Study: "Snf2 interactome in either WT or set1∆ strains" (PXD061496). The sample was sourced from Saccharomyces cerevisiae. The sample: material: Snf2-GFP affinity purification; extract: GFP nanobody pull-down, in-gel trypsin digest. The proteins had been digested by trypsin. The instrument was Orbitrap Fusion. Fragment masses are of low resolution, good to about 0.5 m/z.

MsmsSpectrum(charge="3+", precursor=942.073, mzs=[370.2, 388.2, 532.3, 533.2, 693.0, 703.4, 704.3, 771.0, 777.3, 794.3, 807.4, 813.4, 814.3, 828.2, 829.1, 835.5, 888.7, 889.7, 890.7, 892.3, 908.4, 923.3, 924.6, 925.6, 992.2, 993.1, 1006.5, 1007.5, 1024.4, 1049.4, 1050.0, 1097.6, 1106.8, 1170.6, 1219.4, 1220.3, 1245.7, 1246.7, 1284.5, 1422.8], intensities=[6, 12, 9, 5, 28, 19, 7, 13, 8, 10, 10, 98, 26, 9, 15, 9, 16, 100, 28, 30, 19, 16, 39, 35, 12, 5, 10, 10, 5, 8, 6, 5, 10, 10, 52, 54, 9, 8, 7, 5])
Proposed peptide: EEEPENNTVIEGVKEES(+79.97)QPDENTK 80%
Precursor neutral mass: 2823.197 Da
What each peak is: 370.2: b3-H2O | 388.2: b3 | 693.0: y11^2 | 703.4: y6 | 704.3: y6+i | 771.0: y13^2 | 813.4: y21^3 or y7-H2O | 835.5: y14^2 | 892.3: y15^2 | 992.2: y17^2 | 1024.4: b9-H2O | 1049.4: y18^2 | 1170.6: y20^2 | 1219.4: y21^2 | 1284.5: b11